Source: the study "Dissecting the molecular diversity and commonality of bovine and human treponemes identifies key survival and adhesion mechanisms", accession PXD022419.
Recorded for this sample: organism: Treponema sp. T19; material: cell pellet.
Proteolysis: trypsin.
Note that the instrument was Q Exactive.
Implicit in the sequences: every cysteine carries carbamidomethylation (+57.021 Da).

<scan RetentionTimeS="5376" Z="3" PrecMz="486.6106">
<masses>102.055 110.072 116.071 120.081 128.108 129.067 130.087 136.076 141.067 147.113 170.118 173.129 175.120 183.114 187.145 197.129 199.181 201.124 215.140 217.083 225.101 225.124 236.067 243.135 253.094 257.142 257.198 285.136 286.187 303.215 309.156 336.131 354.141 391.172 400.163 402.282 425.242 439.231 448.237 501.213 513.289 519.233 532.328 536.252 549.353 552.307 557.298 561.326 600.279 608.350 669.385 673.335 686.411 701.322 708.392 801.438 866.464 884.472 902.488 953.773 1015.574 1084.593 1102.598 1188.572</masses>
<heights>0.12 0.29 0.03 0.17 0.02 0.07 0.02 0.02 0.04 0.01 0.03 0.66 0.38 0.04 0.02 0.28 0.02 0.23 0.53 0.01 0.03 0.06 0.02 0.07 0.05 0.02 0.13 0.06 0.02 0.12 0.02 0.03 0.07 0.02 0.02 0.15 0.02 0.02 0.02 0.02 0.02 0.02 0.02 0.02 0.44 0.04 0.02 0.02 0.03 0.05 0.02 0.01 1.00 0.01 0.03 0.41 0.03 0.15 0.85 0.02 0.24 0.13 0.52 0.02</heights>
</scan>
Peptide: ELLSLTDHFVKR, probability 99%
Chemical formula: C66H108N18O19 | Calculated monoisotopic mass: 1456.8038 Da | Backbone bonds with an ion: 10 of 11 | Measured neutral mass: 1456.810 Da | Order taken from the database: E1-L2
Peak labels: a1 = 102.055 | immonium H = 110.072 | immonium F = 120.081 | int LS-28 = 173.129 | y1 = 175.120 | int LS-18 = 183.114 | int LS = 201.124 | a2 = 215.140 | int TD = 217.083 | int DH-28 = 225.101 | b2-18 = 225.124 | b2 = 243.135 | int DH = 253.094 | int HF-28 = 257.142 | int HF = 285.136 | y2-17 = 286.187 | y2 = 303.215 | int TDH-18 = 336.131 | int TDH = 354.141 | int DHF = 400.163 | y3 = 402.282 | b4-18 = 425.242 | int TDHF = 501.213 | y4-17 = 532.328 | y4 = 549.353 | y10(2+) = 608.350 | y5-17 = 669.385 | y5 = 686.411 | y6 = 801.438 | y7-18 = 884.472 | y7 = 902.488 | y8 = 1015.574 | y9-18 = 1084.593 | y9 = 1102.598